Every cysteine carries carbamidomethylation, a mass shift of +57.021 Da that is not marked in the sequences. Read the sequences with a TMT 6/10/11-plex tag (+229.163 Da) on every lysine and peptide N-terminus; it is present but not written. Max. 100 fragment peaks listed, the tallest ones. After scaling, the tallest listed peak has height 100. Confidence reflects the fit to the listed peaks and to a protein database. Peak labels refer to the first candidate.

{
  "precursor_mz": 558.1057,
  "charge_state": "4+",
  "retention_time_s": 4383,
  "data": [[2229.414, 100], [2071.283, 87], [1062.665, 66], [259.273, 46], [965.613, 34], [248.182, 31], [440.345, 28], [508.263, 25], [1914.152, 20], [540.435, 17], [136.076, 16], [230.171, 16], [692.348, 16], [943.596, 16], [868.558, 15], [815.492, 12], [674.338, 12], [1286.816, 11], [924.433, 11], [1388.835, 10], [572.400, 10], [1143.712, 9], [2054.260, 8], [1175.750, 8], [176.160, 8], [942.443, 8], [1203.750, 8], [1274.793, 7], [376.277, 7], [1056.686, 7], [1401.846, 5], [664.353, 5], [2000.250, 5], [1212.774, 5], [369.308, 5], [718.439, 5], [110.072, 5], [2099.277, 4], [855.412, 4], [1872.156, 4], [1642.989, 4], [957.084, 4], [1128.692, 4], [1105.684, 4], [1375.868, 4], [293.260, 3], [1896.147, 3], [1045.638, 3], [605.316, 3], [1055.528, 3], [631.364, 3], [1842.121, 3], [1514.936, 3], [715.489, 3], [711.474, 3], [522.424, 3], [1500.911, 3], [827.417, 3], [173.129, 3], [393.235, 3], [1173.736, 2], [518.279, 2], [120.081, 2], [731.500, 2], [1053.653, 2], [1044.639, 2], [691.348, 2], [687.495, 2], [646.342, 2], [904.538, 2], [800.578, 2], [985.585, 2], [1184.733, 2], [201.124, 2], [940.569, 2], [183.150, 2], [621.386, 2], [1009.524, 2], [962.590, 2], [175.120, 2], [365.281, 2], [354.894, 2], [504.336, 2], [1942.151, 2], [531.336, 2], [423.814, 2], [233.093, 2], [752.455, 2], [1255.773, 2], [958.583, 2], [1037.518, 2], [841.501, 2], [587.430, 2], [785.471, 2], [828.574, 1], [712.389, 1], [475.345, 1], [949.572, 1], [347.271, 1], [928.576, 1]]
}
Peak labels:
376.28: y1 +K
475.35: y2 +V
572.40: y3 +P
1173.74: y8
1286.82: y9 +L
1401.85: y10 +D
1514.94: y11 +L
1642.99: y12 +Q
587.43: b1 +K
715.49: b2 +Q
828.57: b3 +L
943.60: b4 +D
1056.69: b5 +L
1203.75: b6 +F
1274.79: b7 +A
1388.84: b8 +N
711.47: y4-17
687.50: a2
800.58: a3
2229.41: precursor
120.08: Imm-F
230.17: whole tag
Proposed peptide: KQLDLFANLRPVK
Reliability: fairly high
Other candidates: none close
Modifications: only the fixed ones; Elemental formula: C95[13C]12H180N23[15N]3O24; Theoretical neutral mass: 2228.3977 Da; Precursor error: -1.8 ppm; Share of listed intensity explained: 26%; Backbone bonds with an ion: 11 of 12; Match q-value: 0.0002; Protein: 3-isopropylmalate dehydrogenase (leuB, P05645); Position in protein: 97-109; Organism: Bacillus subtilis; Observed mass: 2228.394 Da; Residues whose order the peaks leave open: L9-R10

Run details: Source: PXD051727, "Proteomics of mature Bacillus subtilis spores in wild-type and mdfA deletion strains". This sample is of Bacillus subtilis PY79 origin. The sample: strain: PY79; material: mature spores; extract: high pH reversed-phase peptide fraction; fraction: 8. Digestion: trypsin. Analysis was carried out on Orbitrap Fusion.